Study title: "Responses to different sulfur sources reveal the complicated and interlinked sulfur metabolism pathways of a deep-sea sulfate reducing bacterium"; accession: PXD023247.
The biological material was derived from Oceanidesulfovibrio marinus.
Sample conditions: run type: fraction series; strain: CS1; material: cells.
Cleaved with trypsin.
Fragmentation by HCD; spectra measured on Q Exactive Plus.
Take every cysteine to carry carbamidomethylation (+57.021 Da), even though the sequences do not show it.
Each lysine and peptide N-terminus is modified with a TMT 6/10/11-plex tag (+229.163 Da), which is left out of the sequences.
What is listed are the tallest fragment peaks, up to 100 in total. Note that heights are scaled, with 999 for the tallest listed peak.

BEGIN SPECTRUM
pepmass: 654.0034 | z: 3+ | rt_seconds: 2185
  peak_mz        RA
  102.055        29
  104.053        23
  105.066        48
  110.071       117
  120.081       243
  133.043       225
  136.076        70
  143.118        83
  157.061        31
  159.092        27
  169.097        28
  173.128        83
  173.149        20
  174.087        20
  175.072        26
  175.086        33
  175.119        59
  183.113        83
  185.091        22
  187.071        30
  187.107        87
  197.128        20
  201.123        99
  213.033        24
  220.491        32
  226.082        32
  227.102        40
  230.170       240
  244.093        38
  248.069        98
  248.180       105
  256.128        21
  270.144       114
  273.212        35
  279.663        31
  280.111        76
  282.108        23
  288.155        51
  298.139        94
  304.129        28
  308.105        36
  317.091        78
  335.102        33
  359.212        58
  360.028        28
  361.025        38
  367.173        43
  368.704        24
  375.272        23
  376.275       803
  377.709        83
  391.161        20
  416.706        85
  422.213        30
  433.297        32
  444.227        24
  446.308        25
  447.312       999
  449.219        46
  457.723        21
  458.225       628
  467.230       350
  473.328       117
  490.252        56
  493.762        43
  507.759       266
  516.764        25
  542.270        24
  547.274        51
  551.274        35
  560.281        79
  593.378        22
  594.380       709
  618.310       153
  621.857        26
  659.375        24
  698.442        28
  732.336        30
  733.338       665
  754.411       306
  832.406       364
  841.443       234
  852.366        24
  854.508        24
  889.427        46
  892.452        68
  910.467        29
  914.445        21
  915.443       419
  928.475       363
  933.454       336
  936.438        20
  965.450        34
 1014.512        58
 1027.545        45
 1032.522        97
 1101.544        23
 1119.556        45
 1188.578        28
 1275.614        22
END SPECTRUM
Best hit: EMGADVTVSSCFAK
Match probability: 99%
Alternatives: nothing close
Modified residues: only the fixed ones; Calculated monoisotopic mass: 1958.9847 Da; Mass error: +1.9 ppm; Cleavages seen: 13 of 13; Protein: Asp/Glu/hydantoin racemase (DQK91_05245, A0A6P1ZKF1); Location: 140-153; Residues the ladder does not order: none
Identified fragments:
m/z 376.28: y(1)
m/z 447.31: y(2)
m/z 594.38: y(3)
m/z 754.41: y(4)
m/z 377.71: y(4)++
m/z 841.44: y(5)
m/z 928.48: y(6)
m/z 1027.55: y(7)
m/z 359.21: b(1)
m/z 490.25: b(2)
m/z 547.27: b(3)
m/z 618.31: b(4)
m/z 733.34: b(5)
m/z 832.41: b(6)
m/z 933.45: b(7)
m/z 1032.52: b(8)
m/z 1119.56: b(9)
m/z 910.47: y(6)-H2O
m/z 915.44: b(7)-H2O
m/z 1014.51: b(8)-H2O
m/z 1101.54: b(9)-H2O
m/z 1188.58: b(10)-H2O
m/z 157.06: SS-H2O internal
m/z 169.10: VS-H2O internal
m/z 173.13: VT-CO internal
m/z 175.07: SS internal
m/z 183.11: VT-H2O internal
m/z 187.07: AD internal
m/z 187.11: VS internal
m/z 201.12: VT internal
m/z 244.09: GAD internal
m/z 248.07: SC internal
m/z 270.14: TVS-H2O internal
m/z 280.11: CF-CO internal
m/z 288.16: TVS internal
m/z 308.11: CF internal
m/z 317.09: SSC-H2O internal
m/z 335.10: SSC internal
m/z 102.06: Imm-E
m/z 104.05: Imm-M
m/z 120.08: Imm-F
m/z 133.04: Imm-C(cam)
m/z 230.17: cleaved tag